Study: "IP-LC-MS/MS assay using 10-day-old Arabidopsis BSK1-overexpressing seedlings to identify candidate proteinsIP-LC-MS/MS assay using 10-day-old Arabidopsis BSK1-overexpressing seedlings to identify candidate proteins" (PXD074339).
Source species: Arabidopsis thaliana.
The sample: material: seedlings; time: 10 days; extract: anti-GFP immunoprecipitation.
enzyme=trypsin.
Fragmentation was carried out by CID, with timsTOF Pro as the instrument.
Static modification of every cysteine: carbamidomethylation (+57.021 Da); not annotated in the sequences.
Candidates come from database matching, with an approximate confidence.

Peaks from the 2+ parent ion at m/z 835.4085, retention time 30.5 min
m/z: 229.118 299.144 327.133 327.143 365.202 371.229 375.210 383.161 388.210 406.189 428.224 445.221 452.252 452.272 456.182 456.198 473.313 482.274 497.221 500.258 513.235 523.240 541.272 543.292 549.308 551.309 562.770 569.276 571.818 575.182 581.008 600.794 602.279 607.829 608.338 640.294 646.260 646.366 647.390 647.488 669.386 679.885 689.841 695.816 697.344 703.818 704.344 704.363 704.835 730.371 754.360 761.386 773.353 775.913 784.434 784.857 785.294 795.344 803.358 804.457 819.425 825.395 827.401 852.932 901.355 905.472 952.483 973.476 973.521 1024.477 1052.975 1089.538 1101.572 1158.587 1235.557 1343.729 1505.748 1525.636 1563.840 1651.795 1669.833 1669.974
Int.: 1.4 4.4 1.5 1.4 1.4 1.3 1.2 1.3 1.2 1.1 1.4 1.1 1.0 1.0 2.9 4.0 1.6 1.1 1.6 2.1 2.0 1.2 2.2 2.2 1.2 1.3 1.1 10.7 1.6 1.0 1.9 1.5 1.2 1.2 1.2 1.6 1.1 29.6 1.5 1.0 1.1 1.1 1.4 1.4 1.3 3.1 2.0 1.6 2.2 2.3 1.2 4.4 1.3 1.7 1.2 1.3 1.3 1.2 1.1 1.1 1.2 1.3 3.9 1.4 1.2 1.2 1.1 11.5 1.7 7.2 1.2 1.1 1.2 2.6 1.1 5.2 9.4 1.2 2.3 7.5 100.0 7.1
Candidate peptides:
1. YYELKPDDPPYAAK, probability 99%
PTMs: none | Chemical formula: C79H112N16O24 | Calculated mass: 1668.8035 Da | Bonds covered: 8 of 13 | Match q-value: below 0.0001 | Measured neutral mass: 1668.802 Da | Residues whose order the peaks leave open: P6-D7, Y11-K14
Fragment matches: 452.252 (y4), 549.308 (y5 +P), 646.366 (y6 +P), 761.386 (y7 +D), 973.476 (y9 +PD), 1101.572 (y10 +K), 607.829 (y11^2+ +L), 327.133 (b2 +YY), 456.182 (b3 +E), 569.276 (b4 +L), 697.344 (b5 +K), 1024.477 (b8 +PDD), 600.794 (b10-H2O^2+), 299.144 (a2), 541.272 (a4), 1669.833 (precursor), 371.229 (int(ELK)), 500.258 (int(PPYAA))